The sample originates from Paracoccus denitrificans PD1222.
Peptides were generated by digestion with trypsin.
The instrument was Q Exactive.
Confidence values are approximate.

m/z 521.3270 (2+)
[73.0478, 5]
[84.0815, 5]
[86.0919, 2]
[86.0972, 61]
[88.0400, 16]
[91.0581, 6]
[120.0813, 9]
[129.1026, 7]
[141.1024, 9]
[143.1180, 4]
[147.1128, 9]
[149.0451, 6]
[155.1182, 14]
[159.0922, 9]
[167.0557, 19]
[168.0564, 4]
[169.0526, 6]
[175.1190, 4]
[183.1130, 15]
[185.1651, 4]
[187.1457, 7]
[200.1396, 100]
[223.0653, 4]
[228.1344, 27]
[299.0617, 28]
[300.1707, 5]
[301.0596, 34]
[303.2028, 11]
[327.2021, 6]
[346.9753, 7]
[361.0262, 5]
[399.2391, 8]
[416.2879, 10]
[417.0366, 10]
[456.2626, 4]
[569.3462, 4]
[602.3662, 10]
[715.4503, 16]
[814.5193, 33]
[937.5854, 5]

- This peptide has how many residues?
  9 residues long.

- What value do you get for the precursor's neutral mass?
  The m/z less the proton mass (1.00728), all multiplied by 2, is 1040.639 Da.

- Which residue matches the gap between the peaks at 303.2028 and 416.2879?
  The distance between the peaks is 113.0851, which fits the residue mass of leucine or isoleucine (L/I), 113.0841.

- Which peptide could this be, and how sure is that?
  NIVLWLGVK (prob. 99%)

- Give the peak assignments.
  84.0815 imm. K-NH3, 86.0972 imm. L/I, 129.1026 y1-H2O, 147.1128 y1, 159.0922 imm. W, 200.1396 a2, 228.1344 b2, 300.1707 internal-LW, 303.2028 y3, 327.2021 b3, 399.2391 internal-VLW, 416.2879 y4, 456.2626 internal-WLGV, 602.3662 y5, 715.4503 y6, 814.5193 y7